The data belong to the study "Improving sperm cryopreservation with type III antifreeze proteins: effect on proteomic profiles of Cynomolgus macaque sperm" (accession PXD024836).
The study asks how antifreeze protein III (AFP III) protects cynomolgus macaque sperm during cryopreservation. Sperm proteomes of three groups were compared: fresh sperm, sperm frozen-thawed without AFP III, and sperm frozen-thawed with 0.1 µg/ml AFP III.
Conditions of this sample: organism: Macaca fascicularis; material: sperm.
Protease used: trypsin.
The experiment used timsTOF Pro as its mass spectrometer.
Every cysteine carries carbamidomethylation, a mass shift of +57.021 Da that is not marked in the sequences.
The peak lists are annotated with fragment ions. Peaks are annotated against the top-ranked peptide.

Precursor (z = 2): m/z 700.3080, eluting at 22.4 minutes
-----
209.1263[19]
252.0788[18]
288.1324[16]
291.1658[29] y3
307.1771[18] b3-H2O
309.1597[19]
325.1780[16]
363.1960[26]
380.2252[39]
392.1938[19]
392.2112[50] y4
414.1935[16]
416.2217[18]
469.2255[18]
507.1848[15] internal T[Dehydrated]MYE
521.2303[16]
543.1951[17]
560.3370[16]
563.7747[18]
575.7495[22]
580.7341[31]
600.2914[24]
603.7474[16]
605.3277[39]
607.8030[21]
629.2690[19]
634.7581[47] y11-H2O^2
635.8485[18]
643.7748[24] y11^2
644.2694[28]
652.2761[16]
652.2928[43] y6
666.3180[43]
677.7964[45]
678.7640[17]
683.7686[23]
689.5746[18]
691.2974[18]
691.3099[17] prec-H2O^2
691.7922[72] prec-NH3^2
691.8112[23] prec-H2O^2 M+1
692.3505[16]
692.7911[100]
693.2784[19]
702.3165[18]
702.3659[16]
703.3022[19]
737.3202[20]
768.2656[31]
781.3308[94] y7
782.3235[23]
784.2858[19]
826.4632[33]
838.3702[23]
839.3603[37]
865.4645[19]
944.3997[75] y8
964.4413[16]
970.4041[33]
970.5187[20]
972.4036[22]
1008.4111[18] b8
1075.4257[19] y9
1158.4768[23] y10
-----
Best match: LQT[Dehydrated]MYEMETSGK
Confidence: 90%
Explained intensity: 33%
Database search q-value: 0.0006
Measured neutral mass: 1398.601 Da